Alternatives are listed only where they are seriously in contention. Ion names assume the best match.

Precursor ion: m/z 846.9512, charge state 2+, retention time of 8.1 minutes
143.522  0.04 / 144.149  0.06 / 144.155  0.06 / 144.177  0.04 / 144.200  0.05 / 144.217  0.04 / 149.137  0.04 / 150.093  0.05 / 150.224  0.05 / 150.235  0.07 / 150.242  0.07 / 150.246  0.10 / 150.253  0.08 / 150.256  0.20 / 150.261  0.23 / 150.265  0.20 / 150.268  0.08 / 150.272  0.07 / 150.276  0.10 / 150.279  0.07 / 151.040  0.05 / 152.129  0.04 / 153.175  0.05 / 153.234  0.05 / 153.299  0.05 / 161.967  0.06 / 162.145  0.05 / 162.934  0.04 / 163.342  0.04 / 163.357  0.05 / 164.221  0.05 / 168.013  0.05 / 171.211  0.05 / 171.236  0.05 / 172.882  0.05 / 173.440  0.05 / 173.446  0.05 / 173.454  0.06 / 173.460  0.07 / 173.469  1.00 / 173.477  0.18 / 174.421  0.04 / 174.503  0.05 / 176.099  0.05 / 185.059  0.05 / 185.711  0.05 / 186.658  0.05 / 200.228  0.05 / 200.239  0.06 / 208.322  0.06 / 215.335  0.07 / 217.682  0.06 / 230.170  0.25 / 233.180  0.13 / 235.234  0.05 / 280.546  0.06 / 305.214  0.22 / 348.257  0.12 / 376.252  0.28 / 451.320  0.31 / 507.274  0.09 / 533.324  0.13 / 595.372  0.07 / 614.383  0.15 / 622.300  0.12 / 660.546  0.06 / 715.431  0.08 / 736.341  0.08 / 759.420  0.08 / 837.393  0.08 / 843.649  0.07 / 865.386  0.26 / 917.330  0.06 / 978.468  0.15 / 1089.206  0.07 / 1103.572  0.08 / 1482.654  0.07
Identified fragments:
| m/z | ion |
|---|---|
| 305.214 | whole tag |
| 451.320 | y1 |
| 507.274 | b2 |
| 614.383 | y2 |
| 622.300 | b3 |
| 715.431 | y3 |
| 736.341 | b4 |
| 837.393 | a5 |
| 865.386 | b5 |
| 978.468 | b6 |
Candidate peptides:
* [+304.2054]-SDDNELTYK[+304.2054], probability 99%
Formula: C59[13C]14H117N17[15N]2O26
Calculated monoisotopic mass: 1691.8828 Da
Error: +3.0 ppm
Matched intensity: 20%
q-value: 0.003
From protein: Altered inheritance of mitochondria protein 6 (AIM6, Q07716)
Protein positions: 213-221
Stretches of unproven order: S1-D2

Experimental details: The sample was sourced from Saccharomyces cerevisiae. Proteins were cut into peptides with trypsin. Fragmentation was done with HCD.